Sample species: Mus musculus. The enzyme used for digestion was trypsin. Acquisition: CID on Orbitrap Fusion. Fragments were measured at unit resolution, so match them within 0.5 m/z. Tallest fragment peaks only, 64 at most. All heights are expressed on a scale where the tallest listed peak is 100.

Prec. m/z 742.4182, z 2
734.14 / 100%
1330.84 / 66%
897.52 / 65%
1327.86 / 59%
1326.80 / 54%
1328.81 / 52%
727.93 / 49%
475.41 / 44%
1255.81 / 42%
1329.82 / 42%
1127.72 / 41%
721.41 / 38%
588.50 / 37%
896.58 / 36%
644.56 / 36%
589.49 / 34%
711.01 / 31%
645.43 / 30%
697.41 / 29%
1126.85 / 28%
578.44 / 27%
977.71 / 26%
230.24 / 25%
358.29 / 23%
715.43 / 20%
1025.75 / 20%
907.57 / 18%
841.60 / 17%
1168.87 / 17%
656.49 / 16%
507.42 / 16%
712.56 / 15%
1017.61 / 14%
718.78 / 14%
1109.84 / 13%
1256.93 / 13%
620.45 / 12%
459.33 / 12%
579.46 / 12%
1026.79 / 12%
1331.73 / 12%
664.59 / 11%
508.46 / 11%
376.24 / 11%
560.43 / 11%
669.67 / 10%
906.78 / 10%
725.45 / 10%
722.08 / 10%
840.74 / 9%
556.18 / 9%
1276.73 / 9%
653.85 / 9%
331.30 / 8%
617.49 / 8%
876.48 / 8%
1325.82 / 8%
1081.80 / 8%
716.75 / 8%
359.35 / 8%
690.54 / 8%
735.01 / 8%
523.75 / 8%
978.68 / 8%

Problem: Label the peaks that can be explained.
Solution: y1 +K[TMT6plex] 376.24, y2 +M 507.42, y3 +A 578.44, y5 +VY 840.74, y7 +GQ 1025.75, y8 +T 1126.85, b1 +[TMT6plex]-Q 358.29, b2 +T 459.33, b4 +GQ 644.56, b6 +VY 906.78, b7 +A 977.71, y3-18 560.43, y8-17 1109.84, b5-18 725.45, y3 isotope 579.46, b7 isotope 978.68, y7 isotope 1026.79

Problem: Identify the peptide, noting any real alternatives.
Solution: [TMT6plex]-QTGQVYAMK[TMT6plex] - 0.98

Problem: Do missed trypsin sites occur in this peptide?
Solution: No missed sites.

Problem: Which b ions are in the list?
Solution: b1, b2, b4, b6 and b7.

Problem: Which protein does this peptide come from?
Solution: Myotonin-protein kinase (Dmpk, P54265), residues 92 to 100.